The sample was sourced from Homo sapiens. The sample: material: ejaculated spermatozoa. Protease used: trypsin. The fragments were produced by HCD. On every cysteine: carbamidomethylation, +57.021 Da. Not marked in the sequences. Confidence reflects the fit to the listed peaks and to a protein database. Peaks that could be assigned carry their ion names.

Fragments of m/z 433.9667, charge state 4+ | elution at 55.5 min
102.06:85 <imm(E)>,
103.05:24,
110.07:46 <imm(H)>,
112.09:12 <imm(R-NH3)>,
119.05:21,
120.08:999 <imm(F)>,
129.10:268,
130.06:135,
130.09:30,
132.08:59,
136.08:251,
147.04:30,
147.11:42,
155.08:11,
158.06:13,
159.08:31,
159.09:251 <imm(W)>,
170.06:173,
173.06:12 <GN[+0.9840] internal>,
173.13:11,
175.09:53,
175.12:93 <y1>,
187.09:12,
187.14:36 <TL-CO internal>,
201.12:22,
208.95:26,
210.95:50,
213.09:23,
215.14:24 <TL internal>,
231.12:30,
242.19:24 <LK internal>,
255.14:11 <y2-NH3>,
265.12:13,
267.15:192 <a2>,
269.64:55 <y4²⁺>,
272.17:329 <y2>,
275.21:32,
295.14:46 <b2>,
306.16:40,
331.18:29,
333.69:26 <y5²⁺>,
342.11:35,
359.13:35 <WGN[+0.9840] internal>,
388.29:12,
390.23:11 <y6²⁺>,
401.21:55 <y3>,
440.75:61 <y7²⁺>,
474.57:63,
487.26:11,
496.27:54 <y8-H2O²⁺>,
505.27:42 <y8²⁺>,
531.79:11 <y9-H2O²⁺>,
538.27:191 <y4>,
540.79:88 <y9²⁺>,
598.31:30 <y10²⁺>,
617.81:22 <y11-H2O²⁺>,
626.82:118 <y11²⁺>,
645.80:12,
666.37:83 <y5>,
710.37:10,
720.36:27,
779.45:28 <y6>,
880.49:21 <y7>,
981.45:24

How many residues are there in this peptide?
Its length is 14 residues.

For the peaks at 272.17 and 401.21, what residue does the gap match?
The difference is 129.04, which corresponds to glutamate (E), residue mass 129.04.

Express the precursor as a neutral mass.
1731.838 Da; that is (m/z − 1.00728) times 4.

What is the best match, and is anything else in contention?
FFWGN[+0.9840]AETLKHEPR
Est. probability: 99%
Competing matches: none close

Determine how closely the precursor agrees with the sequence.
Calculated m/z 433.9665 implies an error of +0.5 ppm.

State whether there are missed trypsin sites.
1, located after K10.

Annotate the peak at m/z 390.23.
Identity of m/z 390.23: y6²⁺ - the last 6 residues (LKHEPR), charge 2+.